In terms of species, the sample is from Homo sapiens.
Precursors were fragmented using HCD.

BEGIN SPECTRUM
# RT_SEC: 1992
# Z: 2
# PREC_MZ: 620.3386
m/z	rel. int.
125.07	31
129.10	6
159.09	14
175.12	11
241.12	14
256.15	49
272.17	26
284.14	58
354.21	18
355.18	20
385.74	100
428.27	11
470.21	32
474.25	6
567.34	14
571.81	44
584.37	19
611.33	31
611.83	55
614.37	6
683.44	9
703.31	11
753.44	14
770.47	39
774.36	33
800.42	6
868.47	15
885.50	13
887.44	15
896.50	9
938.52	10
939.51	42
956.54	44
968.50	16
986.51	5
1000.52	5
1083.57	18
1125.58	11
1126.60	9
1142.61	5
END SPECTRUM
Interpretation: PWADSVGVRPR (high)
Intensity explained: 77% | Cleavages seen: 8 of 10 | Protein: Thyrotropin-releasing hormone-degrading ectoenzyme (TRHDE, Q9UKU6) | Measured neutral mass: 1238.663 Da | Residues the ladder does not order: G7-R9
Annotated peaks:
159.09: imm. W
175.12: y1+
256.15: a2+
272.17: y2+
284.14: b2+
355.18: b3+
385.74: y7++
470.21: b4+
567.34: y5-NH3+
571.81: y10++
584.37: y5+
611.33: parent-H2O++
611.83: parent-NH3++
683.44: y6+
753.44: y7-NH3+
770.47: y7+
868.47: y8-NH3+
885.50: y8+
938.52: y9-H2O+
939.51: y9-NH3+
956.54: y9+
968.50: b9+
1125.58: y10-NH3+
1142.61: y10+